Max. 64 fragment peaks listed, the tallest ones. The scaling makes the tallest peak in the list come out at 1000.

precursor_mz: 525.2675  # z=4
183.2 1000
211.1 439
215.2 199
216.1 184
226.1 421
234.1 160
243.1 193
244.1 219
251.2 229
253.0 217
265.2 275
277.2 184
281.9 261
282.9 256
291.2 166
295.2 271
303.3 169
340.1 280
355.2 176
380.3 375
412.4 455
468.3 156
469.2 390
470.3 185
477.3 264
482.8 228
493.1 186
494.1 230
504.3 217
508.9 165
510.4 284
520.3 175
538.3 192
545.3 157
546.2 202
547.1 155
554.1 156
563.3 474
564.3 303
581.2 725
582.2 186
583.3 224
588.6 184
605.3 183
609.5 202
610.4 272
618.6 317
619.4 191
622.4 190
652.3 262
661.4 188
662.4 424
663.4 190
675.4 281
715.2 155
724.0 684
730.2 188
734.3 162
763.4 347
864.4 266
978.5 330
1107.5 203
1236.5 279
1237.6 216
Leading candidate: NK[+8.0142]ENSAPLEENTTGK[+8.0142]NEAK[+8.0142]
Match confidence: near certain
Calculated monoisotopic mass: 2097.0400 Da
Error: +0.4 ppm
Share of listed intensity explained: 46%
Bond coverage: 16 of 18
Protein: Zinc finger protein 131 (ZNF131, P52739)
Residues: 125-143
Protein's organism: Homo sapiens
Observed mass: 2097.041 Da
Order taken from the database: N1-K2, A18-K19
Peak identities: 581.2 [b5] | 724.0 [y13^2] | 563.3 [b5-H2O] | 662.4 [y6] | 226.1 [y2] | 469.2 [y4] | 380.3 [b3] | 763.4 [y7] | 978.5 [y9] | 618.6 [y11^2] | 675.4 [y12^2] | 1236.5 [y11] | 864.4 [y8] | 652.3 [b6] | 494.1 [b4] | 251.2 [b2] | 1237.6 [y11 M+1] | 1107.5 [y10] | 663.4 [y6 M+1] | 582.2 [b5 M+1] | 605.3 [y5] | 355.2 [y3] | 303.3 [y5^2] | 291.2 [b5^2] | 234.1 [b2-NH3] | 545.3 [y10-H2O^2]

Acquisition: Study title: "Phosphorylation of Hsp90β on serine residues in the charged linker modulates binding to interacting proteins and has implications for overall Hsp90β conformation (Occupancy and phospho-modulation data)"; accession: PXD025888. Taxonomy: Homo sapiens. Acquisition was done on Orbitrap Fusion. Low-resolution MS/MS; allow 0.5 m/z on fragment masses.